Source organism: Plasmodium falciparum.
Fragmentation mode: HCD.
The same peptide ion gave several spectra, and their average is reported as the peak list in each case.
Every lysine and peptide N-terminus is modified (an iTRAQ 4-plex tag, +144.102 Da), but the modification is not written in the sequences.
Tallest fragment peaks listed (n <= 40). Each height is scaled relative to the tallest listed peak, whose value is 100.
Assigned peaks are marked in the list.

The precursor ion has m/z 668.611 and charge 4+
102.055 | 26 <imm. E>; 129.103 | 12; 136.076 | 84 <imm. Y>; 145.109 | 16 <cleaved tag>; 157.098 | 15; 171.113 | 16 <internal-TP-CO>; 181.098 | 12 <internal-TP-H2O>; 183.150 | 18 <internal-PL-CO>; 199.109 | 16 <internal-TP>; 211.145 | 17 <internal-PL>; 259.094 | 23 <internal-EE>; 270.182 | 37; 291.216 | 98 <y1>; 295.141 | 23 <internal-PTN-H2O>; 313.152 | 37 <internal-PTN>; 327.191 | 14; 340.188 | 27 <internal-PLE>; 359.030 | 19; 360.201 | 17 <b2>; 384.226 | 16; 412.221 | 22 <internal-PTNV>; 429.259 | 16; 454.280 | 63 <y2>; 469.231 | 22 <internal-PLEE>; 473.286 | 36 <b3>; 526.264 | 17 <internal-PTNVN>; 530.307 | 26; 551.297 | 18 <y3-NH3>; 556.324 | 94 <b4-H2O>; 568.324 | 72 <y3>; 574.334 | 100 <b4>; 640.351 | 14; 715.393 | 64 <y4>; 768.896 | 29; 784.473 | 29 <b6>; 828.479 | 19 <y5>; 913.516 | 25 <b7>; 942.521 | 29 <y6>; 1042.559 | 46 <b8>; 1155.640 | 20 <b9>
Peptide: NTLTPLEELYPTNVNLFNYK - almost certain, 99%
Elemental formula: C118[13C]6H191N27[15N]2O36
Bond coverage: 13 of 19